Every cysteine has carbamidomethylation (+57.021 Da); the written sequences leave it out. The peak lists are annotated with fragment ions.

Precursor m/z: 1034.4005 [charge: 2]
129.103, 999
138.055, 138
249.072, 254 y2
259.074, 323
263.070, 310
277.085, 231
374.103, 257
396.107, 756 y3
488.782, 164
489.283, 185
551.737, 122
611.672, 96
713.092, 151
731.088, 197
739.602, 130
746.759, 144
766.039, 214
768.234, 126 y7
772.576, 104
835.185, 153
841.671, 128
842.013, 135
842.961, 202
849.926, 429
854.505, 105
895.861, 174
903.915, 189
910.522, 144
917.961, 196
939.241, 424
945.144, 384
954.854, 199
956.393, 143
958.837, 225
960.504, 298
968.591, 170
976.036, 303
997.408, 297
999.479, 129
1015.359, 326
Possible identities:
1) ETKPETGGGEGAGEDGAEM[Oxidation]DD 0.60
2) something else 0.40

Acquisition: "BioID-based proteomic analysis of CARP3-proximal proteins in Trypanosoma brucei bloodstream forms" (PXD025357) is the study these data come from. Sample from Trypanosoma brucei. Conditions of this sample: material: cells; time: bloodstream form. Cleaved with trypsin. The experiment used Q Exactive as its mass spectrometer. Note that fragments of known charge are reported as if singly charged.